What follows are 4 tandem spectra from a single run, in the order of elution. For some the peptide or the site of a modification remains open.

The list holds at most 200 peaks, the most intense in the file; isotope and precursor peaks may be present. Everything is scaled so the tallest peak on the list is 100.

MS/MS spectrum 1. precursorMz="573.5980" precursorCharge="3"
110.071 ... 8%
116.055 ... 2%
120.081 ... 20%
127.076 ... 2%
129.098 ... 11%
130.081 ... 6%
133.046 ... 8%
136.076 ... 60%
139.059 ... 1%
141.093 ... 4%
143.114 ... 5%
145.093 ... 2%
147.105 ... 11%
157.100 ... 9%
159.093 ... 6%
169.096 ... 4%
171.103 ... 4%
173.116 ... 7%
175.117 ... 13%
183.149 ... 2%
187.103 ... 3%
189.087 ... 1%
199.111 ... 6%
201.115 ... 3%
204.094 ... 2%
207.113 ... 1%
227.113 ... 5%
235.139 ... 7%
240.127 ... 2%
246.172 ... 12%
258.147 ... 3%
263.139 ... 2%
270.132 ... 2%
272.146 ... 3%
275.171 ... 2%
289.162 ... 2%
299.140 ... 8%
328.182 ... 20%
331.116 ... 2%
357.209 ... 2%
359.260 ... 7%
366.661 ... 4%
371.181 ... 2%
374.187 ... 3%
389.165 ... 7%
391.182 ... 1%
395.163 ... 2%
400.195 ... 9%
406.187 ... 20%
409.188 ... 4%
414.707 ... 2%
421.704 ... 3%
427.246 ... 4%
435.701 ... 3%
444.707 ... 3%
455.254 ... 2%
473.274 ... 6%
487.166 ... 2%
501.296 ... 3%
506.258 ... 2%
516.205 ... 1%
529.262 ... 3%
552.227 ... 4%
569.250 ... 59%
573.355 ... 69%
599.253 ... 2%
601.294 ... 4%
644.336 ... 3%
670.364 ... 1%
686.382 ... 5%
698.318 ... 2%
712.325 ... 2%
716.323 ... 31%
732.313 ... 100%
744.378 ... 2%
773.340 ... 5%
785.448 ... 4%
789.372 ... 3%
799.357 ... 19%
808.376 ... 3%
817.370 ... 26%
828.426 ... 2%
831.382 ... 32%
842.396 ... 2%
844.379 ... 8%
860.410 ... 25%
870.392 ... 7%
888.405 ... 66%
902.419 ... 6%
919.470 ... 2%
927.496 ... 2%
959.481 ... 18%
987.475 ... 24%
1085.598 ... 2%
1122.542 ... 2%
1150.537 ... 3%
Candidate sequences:
#1 [+42.0106]-SLRSDDTAVYYC[+57.0215]AR (0.75)
#2 none of these (0.25)
Fragment ions:
y1 175.117
y3 406.187
y4 569.250
y5 732.313
y5^2 366.661
y6 831.382
y7 902.419
b5 601.294
b6 716.323
b7 817.370
b7^2 409.188
b8 888.405
b8^2 444.707
b9 987.475
b10 1150.537
y4-NH3 552.227
b7-H2O 799.357
b8-H2O 870.392
b8-H2O^2 435.701
a7 789.372
a8 860.410
a9 959.481
a10 1122.542
internal VY 263.139
internal YYC[+57.0215] 487.166
imm Y 136.076

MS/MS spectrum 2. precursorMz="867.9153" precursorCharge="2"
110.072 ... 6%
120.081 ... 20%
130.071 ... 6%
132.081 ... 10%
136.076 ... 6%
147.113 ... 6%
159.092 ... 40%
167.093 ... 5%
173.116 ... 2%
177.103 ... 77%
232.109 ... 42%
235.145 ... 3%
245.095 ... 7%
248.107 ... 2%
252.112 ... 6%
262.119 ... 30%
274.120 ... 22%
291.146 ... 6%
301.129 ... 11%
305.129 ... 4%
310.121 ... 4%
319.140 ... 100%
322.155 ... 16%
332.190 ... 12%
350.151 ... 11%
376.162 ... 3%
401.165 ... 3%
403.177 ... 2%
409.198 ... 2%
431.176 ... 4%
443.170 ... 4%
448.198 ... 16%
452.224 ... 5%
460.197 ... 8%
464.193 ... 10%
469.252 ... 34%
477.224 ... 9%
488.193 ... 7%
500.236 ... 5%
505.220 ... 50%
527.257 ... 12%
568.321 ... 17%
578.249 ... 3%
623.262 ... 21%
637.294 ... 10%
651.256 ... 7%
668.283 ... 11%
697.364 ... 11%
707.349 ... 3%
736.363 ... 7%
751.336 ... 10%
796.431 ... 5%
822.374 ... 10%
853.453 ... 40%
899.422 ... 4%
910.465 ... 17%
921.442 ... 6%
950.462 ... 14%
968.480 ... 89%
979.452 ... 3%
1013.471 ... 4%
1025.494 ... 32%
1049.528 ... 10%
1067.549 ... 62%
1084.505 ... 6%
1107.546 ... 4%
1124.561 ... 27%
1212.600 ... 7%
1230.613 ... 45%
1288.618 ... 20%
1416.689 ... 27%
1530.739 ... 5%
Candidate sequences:
#1 [+57.0215]-FNWYVDGVEVHNAK (0.85)
#2 none of these (0.15)
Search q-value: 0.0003 | Residues the ladder does not order: N12-A13
Fragment ions:
y1 147.113
y3 332.190
y4 469.252
y5 568.321
y6 697.364
y7 796.431
y8 853.453
y9 968.480
y10 1067.549
y11 1230.613
y12 1416.689
y13 1530.739
b2 319.140
b3 505.220
b4 668.283
y4-NH3 452.224
y9-H2O 950.462
y11-H2O 1212.600
b2-H2O 301.129
b3-NH3 488.193
b4-NH3 651.256
a1 177.103
a2 291.146
a3 477.224
internal WY-CO 322.155
internal WY 350.151
internal DGVE 401.165
internal NWY 464.193
imm H 110.072
imm F 120.081
imm Y 136.076
imm W 159.092

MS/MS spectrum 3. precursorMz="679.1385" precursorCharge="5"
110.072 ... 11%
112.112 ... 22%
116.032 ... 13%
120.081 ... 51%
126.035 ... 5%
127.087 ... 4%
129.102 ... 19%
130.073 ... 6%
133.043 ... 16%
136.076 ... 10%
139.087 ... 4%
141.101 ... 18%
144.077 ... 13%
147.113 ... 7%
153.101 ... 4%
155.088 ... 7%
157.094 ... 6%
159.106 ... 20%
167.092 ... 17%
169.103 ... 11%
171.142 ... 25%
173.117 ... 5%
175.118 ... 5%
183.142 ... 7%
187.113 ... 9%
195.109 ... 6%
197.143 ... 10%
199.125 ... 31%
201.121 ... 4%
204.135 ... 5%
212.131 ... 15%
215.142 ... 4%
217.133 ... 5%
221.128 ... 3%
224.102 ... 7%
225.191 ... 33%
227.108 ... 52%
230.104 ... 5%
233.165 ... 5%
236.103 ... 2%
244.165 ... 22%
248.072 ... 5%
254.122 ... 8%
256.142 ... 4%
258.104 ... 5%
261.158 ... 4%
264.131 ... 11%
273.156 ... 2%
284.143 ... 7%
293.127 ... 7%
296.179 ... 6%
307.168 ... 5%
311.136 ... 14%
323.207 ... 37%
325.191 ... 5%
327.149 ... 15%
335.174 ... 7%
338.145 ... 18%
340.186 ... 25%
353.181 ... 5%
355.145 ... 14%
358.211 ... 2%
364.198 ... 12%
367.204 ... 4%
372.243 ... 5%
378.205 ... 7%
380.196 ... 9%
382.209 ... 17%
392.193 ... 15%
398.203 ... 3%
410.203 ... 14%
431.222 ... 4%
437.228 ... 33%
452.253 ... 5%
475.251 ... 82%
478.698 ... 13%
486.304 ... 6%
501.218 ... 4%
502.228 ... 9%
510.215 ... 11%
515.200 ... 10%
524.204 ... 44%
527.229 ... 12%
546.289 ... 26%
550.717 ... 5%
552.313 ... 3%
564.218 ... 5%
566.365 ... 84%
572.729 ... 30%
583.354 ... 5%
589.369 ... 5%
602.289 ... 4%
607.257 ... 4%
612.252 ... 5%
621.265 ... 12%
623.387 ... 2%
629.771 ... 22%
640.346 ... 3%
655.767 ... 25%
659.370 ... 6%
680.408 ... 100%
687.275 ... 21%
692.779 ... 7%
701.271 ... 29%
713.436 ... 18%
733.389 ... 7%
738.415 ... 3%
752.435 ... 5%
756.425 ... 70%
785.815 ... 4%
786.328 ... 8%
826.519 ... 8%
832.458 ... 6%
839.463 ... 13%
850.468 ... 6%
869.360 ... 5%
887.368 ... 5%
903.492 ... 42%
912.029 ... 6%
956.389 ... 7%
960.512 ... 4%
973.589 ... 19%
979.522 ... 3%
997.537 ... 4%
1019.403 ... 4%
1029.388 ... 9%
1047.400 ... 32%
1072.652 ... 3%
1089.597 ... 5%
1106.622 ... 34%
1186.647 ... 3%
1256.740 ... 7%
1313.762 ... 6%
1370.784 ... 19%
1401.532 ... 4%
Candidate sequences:
#1 SC[+57.0215]DKTH[+57.0215]TC[+57.0215]PPC[+57.0215]PAPELLGGPSVFLFPPKPK (0.30)
#2 SC[+57.0215]DK[+57.0215]THTC[+57.0215]PPC[+57.0215]PAPELLGGPSVFLFPPKPK (0.25)
#3 [+57.0215]-SC[+57.0215]DKTHTC[+57.0215]PPC[+57.0215]PAPELLGGPSVFLFPPKPK (0.15)
#4 SC[+57.0215]D[+57.0215]KTHTC[+57.0215]PPC[+57.0215]PAPELLGGPSVFLFPPKPK (0.05)
#5 none of these (0.25)
The peaks do not settle the modification site.
Fragment ions under the best match:
y1 147.113
y2 244.165
y5 566.365
y6 713.436
y7 826.519
y8 973.589
y9 1072.652
y11 1256.740
y12 1313.762
y13 1370.784
y17^2 912.029
b2 248.072
b6 786.328
b7 887.368
b8 1047.400
b8^2 524.204
b9^2 572.729
b11 1401.532
b11^2 701.271
y1-H2O 129.102
b7-H2O 869.360
b8-H2O 1029.388
b8-H2O^2 515.200
b9-NH3^2 564.218
b10-H2O^2 612.252
a8 1019.403
internal PPK 323.207
internal PEL 340.186
internal C[+57.0215]PP 355.145
internal LFP 358.211
imm H 110.072
imm F 120.081
imm C(cam) 133.043

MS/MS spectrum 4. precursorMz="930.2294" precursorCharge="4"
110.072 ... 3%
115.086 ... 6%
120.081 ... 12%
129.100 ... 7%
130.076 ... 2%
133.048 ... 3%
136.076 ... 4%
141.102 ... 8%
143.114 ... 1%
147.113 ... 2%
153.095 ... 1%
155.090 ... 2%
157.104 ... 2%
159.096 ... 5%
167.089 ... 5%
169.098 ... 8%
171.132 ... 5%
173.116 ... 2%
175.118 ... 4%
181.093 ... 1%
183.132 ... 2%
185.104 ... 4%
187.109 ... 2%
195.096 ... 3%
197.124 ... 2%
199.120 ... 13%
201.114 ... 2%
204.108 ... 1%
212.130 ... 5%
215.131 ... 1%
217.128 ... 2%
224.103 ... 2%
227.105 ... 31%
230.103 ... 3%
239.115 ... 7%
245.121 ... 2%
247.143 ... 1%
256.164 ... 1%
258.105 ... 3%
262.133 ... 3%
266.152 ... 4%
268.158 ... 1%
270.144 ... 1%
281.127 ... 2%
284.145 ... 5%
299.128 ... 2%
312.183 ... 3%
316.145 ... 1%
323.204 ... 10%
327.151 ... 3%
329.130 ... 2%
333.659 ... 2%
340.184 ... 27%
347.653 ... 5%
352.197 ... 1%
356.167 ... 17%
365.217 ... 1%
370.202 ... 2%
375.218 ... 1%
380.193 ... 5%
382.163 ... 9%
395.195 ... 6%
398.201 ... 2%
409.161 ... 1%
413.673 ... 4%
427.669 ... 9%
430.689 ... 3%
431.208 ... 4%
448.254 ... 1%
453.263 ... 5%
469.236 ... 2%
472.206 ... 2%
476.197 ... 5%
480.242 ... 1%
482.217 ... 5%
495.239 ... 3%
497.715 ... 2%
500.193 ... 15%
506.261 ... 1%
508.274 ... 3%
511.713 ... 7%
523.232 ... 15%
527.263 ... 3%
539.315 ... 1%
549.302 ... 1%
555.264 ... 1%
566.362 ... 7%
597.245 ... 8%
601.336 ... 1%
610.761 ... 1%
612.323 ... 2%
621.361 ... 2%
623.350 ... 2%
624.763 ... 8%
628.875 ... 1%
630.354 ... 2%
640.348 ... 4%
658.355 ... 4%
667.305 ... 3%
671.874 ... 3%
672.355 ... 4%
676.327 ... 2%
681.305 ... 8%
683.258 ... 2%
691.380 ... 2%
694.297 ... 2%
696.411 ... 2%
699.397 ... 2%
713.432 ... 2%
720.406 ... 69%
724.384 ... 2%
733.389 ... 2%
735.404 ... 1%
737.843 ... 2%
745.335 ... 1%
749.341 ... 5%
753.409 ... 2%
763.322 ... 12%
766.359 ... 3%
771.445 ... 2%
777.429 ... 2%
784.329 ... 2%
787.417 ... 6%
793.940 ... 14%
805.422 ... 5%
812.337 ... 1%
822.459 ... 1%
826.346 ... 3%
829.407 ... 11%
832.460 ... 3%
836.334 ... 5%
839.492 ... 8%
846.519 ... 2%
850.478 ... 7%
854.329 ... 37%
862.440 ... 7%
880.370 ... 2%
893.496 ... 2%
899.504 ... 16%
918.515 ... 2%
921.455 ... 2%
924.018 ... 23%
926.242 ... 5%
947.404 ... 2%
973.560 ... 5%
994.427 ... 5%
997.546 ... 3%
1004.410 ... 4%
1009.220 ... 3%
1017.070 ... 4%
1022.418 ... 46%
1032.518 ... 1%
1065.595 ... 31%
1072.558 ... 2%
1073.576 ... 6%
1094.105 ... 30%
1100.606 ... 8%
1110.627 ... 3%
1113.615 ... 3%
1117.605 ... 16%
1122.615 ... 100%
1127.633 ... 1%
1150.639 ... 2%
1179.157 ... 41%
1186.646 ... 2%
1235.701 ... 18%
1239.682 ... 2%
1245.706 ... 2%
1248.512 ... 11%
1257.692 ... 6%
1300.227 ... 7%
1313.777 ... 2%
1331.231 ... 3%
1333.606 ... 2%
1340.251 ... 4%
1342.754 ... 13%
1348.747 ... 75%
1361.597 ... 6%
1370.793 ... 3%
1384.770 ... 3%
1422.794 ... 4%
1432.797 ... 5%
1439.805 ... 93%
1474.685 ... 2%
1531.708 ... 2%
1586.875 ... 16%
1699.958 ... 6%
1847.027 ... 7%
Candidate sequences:
#1 THTC[+57.0215]PPC[+57.0215]PAPELLGGPSVFLFPPKPKDTLM[+57.0215]ISR (0.35)
#2 THTC[+57.0215]PPC[+57.0215]PAPELLGGPSVFLFPPKPK[+57.0215]DTLMISR (0.25)
#3 none of these (0.40)
The peaks do not settle the modification site.
Fragment ions under the best match:
y1 175.118
y6 777.429
y9 1117.605
y10 1245.706
y10^2 623.350
y11 1342.754
y11^2 671.874
y11^3 448.254
y12 1439.805
y12^2 720.406
y13 1586.875
y13^2 793.940
y14 1699.958
y14^2 850.478
y15 1847.027
y15^2 924.018
y16^2 973.560
y17^2 1017.070
y18^2 1065.595
y19^2 1094.105
y20^2 1122.615
y21^2 1179.157
y22^2 1235.701
y23^2 1300.227
y24^2 1348.747
y24^3 899.504
y26^2 1432.797
y29^3 1073.576
b2 239.115
b4 500.193
b5 597.245
b5^2 299.128
b6 694.297
b6^2 347.653
b7 854.329
b7^2 427.669
b8^2 476.197
b9 1022.418
b9^2 511.713
b11 1248.512
b11^2 624.763
b12 1361.597
b12^2 681.305
b13 1474.685
b13^2 737.843
b14 1531.708
b14^2 766.359
y20-H2O^2 1113.615
b9-H2O 1004.410
a9 994.427
a12 1333.606
internal PA-CO 141.102
internal PA 169.098
internal SV 187.109
internal PE 227.105
internal VF 247.143
internal PAP 266.152
internal C[+57.0215]PA 329.130
internal PAPE 395.195
internal PAPEL 508.274
internal PPC[+57.0215]PA 523.232
internal PAPELL 621.361
internal PSVFLF 691.380
imm H 110.072
imm F 120.081

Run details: The sample under study is from Homo sapiens. Recorded for this sample: material: amniotic fluid. The protein sample was treated with trypsin for digestion. Note that the instrument was Orbitrap Exploris 480.